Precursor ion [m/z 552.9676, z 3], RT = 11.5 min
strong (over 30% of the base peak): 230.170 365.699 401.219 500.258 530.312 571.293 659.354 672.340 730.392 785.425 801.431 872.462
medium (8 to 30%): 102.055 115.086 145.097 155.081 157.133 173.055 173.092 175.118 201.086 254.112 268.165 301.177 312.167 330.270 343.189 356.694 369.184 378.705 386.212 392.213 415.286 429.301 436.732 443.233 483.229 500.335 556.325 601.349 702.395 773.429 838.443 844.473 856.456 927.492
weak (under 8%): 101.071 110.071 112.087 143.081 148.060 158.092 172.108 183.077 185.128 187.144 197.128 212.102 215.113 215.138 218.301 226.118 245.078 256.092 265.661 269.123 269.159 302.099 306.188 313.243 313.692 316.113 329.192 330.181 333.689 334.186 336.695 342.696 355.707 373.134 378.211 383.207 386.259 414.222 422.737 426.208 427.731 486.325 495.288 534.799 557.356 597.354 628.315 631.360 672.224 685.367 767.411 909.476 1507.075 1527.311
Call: K(+229.16)GDEAAALTAGGGPGR (moderate); alternatively (+229.16)-KGDEAAALTAGGGPGR (very weak)
Source protein: Metadherin (MTDH, A0A8V0YA02)
Observed mass: 1655.881 Da
Peaks accounted for for the leading candidate: 102.055 = immonium E; 112.087 = immonium R-17; 115.086 = int. AA-28; 143.081 = int. AA; 145.097 = int. TA-28; 155.081 = int. GP; 157.133 = int. AL-28; 158.092 = y1-17; 173.055 = int. GD; 173.092 = int. TA; 175.118 = y1; 183.077 = int. EA-18; 185.128 = int. AL; 187.144 = int. LT-28; 197.128 = int. LT-18; 201.086 = int. EA; 212.102 = int. GGP; 215.113 = y2-17; 215.138 = int. LT; 230.170 = whole tag; 245.078 = int. DE; 265.661 = b3^2; 269.123 = int. GGGP; 302.099 = int. GDE; 312.167 = y3-17; 316.113 = int. DEA; 329.192 = y3; 330.181 = b4^2; 330.270 = a1; 356.694 = b5-18^2; 365.699 = b5^2; 369.184 = y4-17; 373.134 = int. GDEA; 386.212 = y4; 392.213 = b6-18^2; 401.219 = b6^2; 415.286 = b2; 426.208 = y5-17; 427.731 = b7-18^2; 436.732 = b7^2; 443.233 = y5; 483.229 = y6-17; 500.258 = y6; 530.312 = b3; 534.799 = b9-18^2; 571.293 = y7; 631.360 = a4; 659.354 = b4; 672.340 = y8; 702.395 = a5; 730.392 = b5; 767.411 = y9-18; 773.429 = a6; 785.425 = y9; 801.431 = b6; 838.443 = y10-18; 844.473 = a7; 856.456 = y10; 872.462 = b7; 909.476 = y11-18; 927.492 = y11

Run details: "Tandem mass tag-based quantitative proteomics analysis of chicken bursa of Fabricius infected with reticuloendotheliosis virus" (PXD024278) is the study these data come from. The specimen is from Gallus gallus. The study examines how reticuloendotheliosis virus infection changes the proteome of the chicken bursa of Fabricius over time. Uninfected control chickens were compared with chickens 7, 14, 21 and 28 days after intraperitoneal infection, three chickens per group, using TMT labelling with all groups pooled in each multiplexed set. Sample conditions: strain: specific-pathogen-free chicken; material: bursa of Fabricius; fraction: 5. Digestion enzyme: trypsin. Peptides were fragmented with HCD and the spectra were recorded on Q Exactive Plus.